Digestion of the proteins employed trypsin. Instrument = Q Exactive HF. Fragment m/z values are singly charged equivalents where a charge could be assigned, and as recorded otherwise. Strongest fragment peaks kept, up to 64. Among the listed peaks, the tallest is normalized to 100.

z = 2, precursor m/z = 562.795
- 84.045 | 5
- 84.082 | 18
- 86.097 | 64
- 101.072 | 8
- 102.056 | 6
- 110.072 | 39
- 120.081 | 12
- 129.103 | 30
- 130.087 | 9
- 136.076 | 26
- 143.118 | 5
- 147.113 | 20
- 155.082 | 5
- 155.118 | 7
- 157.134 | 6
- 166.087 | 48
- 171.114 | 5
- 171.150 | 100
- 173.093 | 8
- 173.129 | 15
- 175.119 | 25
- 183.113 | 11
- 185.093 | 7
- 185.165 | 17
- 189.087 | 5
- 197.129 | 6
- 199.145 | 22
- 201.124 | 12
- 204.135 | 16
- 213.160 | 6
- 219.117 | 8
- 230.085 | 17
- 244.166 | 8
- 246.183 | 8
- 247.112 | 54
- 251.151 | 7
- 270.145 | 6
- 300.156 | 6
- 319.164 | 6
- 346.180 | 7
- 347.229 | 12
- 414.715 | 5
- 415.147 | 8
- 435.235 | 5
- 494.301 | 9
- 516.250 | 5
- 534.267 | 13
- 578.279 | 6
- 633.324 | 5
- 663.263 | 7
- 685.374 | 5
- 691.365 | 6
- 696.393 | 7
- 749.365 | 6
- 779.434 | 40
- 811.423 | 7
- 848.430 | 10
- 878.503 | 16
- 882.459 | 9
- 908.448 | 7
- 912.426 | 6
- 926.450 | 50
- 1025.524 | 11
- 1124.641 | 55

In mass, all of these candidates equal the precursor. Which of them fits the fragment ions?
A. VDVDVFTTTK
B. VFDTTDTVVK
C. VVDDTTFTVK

Answer C: VVDDTTFTVK.

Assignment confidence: 99%
Fragment annotation: 84.082 is imm(K-NH3), 120.081 is imm(F), 129.103 is y1-H2O, 130.087 is y1-NH3, 147.113 is y1, 171.150 is a2, 199.145 is b2, 246.183 is y2, 347.229 is y3, 494.301 is y4, 696.393 is y6, 811.423 is y7, 908.448 is y8-H2O, 926.450 is y8, 1025.524 is y9